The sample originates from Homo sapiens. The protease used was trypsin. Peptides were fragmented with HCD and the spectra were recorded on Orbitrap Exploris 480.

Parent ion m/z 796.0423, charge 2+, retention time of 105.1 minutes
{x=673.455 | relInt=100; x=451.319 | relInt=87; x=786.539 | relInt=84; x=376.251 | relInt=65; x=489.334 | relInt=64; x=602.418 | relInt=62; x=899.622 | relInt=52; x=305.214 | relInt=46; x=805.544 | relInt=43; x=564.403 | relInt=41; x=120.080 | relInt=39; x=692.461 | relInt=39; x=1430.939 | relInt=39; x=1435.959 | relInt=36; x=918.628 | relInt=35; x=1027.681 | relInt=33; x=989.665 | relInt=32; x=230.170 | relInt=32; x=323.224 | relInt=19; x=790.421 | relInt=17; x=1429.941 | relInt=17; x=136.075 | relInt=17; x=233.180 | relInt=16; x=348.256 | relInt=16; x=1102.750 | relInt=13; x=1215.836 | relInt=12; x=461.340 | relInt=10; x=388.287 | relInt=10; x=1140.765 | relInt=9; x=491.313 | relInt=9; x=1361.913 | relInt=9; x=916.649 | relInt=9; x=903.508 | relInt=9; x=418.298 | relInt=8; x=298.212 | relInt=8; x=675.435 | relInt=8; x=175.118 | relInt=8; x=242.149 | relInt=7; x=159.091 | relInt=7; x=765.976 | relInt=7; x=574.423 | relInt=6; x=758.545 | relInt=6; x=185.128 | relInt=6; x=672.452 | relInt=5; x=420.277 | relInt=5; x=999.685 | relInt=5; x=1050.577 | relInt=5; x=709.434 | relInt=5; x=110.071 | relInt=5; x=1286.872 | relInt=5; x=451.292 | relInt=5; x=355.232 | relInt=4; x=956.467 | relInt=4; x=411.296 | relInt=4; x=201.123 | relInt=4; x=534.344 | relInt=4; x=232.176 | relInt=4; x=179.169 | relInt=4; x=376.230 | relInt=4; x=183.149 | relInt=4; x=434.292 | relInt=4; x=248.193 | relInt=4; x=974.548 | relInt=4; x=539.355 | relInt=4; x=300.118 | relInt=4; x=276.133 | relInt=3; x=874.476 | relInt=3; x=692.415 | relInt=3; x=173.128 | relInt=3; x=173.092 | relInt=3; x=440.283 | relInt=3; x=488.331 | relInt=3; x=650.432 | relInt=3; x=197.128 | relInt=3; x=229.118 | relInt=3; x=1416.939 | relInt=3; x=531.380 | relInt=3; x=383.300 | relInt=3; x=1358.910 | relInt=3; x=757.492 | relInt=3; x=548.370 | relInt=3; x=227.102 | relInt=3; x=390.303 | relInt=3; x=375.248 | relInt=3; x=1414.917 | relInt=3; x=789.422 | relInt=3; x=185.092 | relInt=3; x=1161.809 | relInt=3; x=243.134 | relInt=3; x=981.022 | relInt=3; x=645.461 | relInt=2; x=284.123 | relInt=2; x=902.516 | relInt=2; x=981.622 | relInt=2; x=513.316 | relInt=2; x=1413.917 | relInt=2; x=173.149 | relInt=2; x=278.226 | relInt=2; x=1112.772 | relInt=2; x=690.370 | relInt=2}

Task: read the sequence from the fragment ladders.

The 2+ precursor ion, m/z 796.0423, has neutral mass 1590.070 Da.

y ladder as read from the C-terminus, with water plus a proton (19.018) as the base:
y1 451.319: +432.301 = K(+304.21)
y2 564.403: +113.084 = L/I
y3 692.461: +128.058 = Q
y4 805.544: +113.083 = L/I
y5 918.628: +113.084 = L/I
y6 989.665: +71.037 = A
y7 1102.750: +113.085 = L/I
y8 1215.836: +113.086 = L/I
Delta mass, final y ion to intact peptide (MH+): 375.24 = A with the terminal +304.21

b-ion series, N-terminus onward, starting at 1.007 (a proton):
b1 376.251: +375.244 = A with the terminal +304.21
b2 489.334: +113.083 = L/I
b3 602.418: +113.084 = L/I
b4 673.455: +71.037 = A
b5 786.539: +113.084 = L/I
b6 899.622: +113.083 = L/I
b7 1027.681: +128.059 = Q
b8 1140.765: +113.084 = L/I
Last b ion to whole peptide (MH+, less water): 432.30 = K(+304.21)

The assignment is (+304.21)-ALLALLQLK(+304.21), and calculation gives its mass as 1590.073 Da. These steps cannot tell L from I.

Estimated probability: 0.99
Peak assignments:
mz,ion
673.455,b4
451.319,y1
786.539,b5
376.251,b1
489.334,b2
602.418,b3
899.622,b6
305.214,cleaved tag
805.544,y4
564.403,y2
692.461,y3
918.628,y5
1027.681,b7
989.665,y6
348.256,a1
1102.750,y7
1215.836,y8
461.340,a2
1140.765,b8
298.212,int. LLA
675.435,y3-NH3
242.149,int. LQ
574.423,a3
758.545,a5
185.128,int. LA
999.685,a7
355.232,int. LLQ
411.296,int. LLAL
434.292,y1-NH3
645.461,a4
1112.772,a8